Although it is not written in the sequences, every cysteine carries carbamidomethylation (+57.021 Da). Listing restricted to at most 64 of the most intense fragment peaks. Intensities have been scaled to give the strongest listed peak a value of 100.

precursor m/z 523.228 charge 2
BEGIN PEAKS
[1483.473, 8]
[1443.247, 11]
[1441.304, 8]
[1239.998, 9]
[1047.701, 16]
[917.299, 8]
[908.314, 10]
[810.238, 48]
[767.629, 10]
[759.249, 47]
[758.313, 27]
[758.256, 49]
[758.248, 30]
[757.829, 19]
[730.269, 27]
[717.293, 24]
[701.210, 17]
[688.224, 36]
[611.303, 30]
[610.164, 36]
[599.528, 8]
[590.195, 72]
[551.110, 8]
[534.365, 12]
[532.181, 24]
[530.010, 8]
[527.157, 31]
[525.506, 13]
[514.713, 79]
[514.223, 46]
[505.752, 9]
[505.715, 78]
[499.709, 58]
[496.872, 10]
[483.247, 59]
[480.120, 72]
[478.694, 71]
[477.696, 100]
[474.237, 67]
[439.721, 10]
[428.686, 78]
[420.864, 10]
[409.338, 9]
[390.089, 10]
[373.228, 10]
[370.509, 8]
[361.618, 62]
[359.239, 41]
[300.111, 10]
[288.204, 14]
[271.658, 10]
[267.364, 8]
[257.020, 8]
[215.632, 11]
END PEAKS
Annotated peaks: 514.713 p-NH3++; 428.686 y6-NH3++; 474.237 p-H3PO4++; 514.223 p-H2O++; 359.239 y3; 758.248 b6; 717.293 y5; 288.204 y2
Sequence: GDRY(+79.97)DALR 90%
Elemental formula: C40H65N14O17P | Residues the ladder does not order: G1-R3, Y4-D5, L7-R8

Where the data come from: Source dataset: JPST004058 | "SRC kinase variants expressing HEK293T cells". Species of origin: Homo sapiens. Sample details: strain: HEK293T; material: cell lysate; extract: TiO2 phosphopeptide enrichment. The proteins had been digested by trypsin.